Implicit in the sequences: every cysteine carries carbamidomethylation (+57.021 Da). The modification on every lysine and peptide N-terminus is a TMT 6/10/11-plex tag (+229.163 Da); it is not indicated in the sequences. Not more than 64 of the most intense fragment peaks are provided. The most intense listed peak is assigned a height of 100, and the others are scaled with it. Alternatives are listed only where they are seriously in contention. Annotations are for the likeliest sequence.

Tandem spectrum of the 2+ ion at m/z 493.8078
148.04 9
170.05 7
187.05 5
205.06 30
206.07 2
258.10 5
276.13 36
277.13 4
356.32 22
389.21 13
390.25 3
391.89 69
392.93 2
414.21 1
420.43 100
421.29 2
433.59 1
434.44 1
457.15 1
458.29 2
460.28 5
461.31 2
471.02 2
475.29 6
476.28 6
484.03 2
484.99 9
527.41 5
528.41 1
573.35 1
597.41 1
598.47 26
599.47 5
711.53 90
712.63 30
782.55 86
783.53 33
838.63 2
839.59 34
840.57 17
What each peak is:
ion	m/z
y1	148.04
y2-H2O	187.05
y2	205.06
y3-H2O	258.10
y3	276.13
y4	389.21
y4 13C	390.25
y5	460.28
y5 13C	461.31
precursor-H2O²⁺	484.99
b3	527.41
b3 13C	528.41
b4	598.47
b4 13C	599.47
b5	711.53
b5 13C	712.63
b6	782.55
b6 13C	783.53
b7	839.59
b7 13C	840.57
Assignment: ALLAIAGE [secure, 99%]
Mods: only the fixed ones; Formula: C42[13C]4H80N9[15N]O13; Calculated monoisotopic mass: 985.6011 Da; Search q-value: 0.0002; Precursor neutral mass: 985.601 Da

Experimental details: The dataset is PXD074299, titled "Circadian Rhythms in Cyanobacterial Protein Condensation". The sample is from Synechococcus elongatus PCC 7942 = FACHB-805. Sample details: strain: PCC 7942; time: dawn; extract: soluble supernatant fraction. The proteins were cleaved with trypsin. Fragmentation was carried out by CID, with Orbitrap Fusion Lumos as the instrument. Fragments were measured at unit resolution, so match them within 0.5 m/z.